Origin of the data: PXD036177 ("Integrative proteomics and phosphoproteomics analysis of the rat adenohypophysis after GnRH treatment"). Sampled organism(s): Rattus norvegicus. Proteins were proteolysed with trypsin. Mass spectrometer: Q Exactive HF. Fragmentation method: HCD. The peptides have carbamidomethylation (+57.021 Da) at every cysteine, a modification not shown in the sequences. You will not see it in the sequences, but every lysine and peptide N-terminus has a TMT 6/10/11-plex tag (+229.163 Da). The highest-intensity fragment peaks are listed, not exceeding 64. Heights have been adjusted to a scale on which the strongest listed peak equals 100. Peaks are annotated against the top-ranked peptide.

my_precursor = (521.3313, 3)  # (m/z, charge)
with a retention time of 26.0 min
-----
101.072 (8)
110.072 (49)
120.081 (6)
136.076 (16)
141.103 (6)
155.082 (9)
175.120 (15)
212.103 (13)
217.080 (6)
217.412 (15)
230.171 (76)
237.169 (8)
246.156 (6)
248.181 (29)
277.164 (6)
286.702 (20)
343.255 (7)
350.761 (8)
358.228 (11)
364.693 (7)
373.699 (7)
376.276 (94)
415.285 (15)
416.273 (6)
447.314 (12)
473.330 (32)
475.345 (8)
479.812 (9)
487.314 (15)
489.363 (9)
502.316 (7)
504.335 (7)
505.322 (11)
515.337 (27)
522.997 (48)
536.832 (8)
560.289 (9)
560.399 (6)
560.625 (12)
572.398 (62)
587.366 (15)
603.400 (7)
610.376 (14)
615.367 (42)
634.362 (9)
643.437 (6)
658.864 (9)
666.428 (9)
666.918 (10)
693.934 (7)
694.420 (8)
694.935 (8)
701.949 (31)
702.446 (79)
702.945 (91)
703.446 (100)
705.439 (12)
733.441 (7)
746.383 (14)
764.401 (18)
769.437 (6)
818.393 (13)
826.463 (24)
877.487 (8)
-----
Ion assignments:
| m/z | ion |
|---|---|
| 376.276 | y1+ |
| 230.171 | tag ion |
| 515.337 | precursor-H2O+++ |
| 487.314 | y2-H2O+ |
| 415.285 | b3++ |
| 610.376 | y6++ |
| 505.322 | y2+ |
| 634.362 | y3+ |
| 350.761 | b2++ |
| 343.255 | b1+ |
| 733.441 | y4+ |
Top candidate: IKEVEEK (highly likely, 85%) or LKEDIEK (less likely, 10%)
Calculated mass: 1560.9695 Da | Matched intensity: 22% | Order taken from the database: none